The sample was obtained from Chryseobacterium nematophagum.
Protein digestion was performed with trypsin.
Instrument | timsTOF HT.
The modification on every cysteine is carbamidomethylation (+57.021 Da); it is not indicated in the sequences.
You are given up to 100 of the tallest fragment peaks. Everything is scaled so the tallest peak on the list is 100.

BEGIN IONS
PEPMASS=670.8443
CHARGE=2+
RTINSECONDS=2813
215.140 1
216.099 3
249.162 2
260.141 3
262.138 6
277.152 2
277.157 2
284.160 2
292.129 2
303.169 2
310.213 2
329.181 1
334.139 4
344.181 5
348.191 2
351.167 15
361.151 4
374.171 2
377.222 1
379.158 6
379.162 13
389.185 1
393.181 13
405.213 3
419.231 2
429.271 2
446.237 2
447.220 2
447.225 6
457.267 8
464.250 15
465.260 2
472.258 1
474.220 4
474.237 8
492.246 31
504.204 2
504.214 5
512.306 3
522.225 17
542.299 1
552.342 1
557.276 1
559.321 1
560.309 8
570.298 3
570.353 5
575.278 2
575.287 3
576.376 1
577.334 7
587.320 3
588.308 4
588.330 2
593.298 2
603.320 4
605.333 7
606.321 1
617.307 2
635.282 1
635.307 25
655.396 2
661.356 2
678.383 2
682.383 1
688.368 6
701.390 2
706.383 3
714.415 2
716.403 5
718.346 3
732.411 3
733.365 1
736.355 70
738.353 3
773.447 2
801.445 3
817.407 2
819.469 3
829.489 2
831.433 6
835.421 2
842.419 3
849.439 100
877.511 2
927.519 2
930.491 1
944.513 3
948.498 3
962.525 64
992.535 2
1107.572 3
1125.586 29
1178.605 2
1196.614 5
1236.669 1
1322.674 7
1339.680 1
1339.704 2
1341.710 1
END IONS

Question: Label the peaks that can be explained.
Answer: [(215.140, "internal-LT"), (216.099, "b3"), (249.162, "internal-YL-CO"), (260.141, "internal-MK"), (262.138, "y2"), (277.157, "internal-YL"), (292.129, "internal-GAY"), (344.181, "internal-TLE"), (348.191, "internal-AYL"), (351.167, "a4"), (361.151, "b4-H2O"), (379.162, "b4"), (389.185, "internal-EMK"), (393.181, "y3"), (405.213, "internal-GAYL"), (457.267, "internal-LTLE"), (464.250, "a5"), (474.237, "b5-H2O"), (492.246, "b5"), (504.214, "y4-H2O"), (522.225, "y4"), (577.334, "a6"), (587.320, "b6-H2O"), (605.333, "b6"), (635.307, "y5"), (678.383, "a7"), (688.368, "b7-H2O"), (706.383, "b7"), (718.346, "y6-H2O"), (736.355, "y6"), (801.445, "b8-H2O"), (819.469, "b8"), (831.433, "y7-H2O"), (849.439, "y7"), (930.491, "b9-H2O"), (944.513, "y8-H2O"), (948.498, "b9"), (962.525, "y8"), (1107.572, "y9-H2O"), (1125.586, "y9"), (1178.605, "y10-H2O"), (1196.614, "y10")]

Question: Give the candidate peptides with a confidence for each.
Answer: {"SGAYLLTLEMKD": "99%"}

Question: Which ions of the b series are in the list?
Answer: b3, b4, b5, b6, b7, b8 and b9.

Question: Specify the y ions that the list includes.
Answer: y2, y3, y4, y5, y6, y7, y8, y9 and y10.

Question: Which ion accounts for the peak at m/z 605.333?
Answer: At m/z 605.333 the ion is b6, which denotes the first 6 residues (SGAYLL), charge 1+.